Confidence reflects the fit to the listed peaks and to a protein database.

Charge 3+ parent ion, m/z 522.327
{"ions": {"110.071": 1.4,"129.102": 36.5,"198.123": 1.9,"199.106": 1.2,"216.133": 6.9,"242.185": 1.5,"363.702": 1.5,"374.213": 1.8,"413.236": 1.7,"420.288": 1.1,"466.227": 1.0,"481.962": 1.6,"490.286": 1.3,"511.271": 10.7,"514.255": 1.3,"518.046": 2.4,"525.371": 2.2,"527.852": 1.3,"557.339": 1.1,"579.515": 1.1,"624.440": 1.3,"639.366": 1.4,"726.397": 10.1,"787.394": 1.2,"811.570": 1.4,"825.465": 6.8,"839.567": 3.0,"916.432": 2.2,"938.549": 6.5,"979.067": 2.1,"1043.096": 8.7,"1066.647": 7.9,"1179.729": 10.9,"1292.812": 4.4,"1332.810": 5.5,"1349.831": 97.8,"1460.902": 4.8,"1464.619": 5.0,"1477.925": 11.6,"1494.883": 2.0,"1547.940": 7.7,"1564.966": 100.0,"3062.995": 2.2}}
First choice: SKGLIKLVSKHRAQ
Probability correct: 0.99
Formula: C69H125N23O18
Theoretical neutral mass: 1563.9573 Da
Explained intensity: 79%
Residues whose order the peaks leave open: R12-Q14
Peak identities:
110.071,imm H
198.123,b2-H2O
199.106,b2-NH3
216.133,b2
242.185,internal IK
363.702,y6++
374.213,y3
413.236,y7++
420.288,b8++
511.271,y4
527.852,b10++
639.366,y5
726.397,y6
811.570,a8
825.465,y7
839.567,b8
938.549,y8
1066.647,y9
1179.729,y10
1292.812,y11
1332.810,y12-NH3
1349.831,y12
1460.902,y13-NH3
1477.925,y13
1564.966,precursor

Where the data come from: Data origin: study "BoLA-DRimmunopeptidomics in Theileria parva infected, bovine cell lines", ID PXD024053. Sample species: Bos taurus. Digestion: none; peptides measured without protease treatment.